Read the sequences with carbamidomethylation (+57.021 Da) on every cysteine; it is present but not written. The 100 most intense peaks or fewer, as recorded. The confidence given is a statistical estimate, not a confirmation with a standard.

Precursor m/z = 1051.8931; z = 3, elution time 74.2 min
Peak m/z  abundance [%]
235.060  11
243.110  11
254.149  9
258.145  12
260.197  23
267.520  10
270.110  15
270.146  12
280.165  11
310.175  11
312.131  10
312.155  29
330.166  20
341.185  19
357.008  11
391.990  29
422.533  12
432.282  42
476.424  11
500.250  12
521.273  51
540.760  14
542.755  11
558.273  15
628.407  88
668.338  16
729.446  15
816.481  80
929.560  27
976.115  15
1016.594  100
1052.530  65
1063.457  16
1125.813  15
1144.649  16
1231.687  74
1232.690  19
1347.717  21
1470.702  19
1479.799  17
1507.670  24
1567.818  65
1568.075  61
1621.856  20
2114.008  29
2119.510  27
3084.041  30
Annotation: {"260.197": "y2", "432.282": "y4", "628.407": "y6", "729.446": "y7", "816.481": "y8", "929.560": "y9", "1016.594": "y10", "1144.649": "y11", "1231.687": "y12", "330.166": "b3", "1347.717": "b12", "312.155": "b3-H2O", "243.110": "NQ internal", "258.145": "LSG internal", "1232.690": "y12 isotope"}
Best hit: ISELSGLLDKYQSVFNQSQSLSTPVTAIK (0.90)
PTMs: none | Formula: C140H229N35O47 | Monoisotopic mass: 3152.6605 Da | Error: -1.0 ppm | Matched intensity: 45% | Protein match: cGMP-dependent protein kinase (A0A3Q0KI04) | Protein positions: 30-58 | Measured neutral mass: 3152.657 Da

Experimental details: The sample derives from Schistosoma mansoni. The sample: material: esophageal fragment; time: adult, 45 days after mouse infection. The digesting enzyme was trypsin.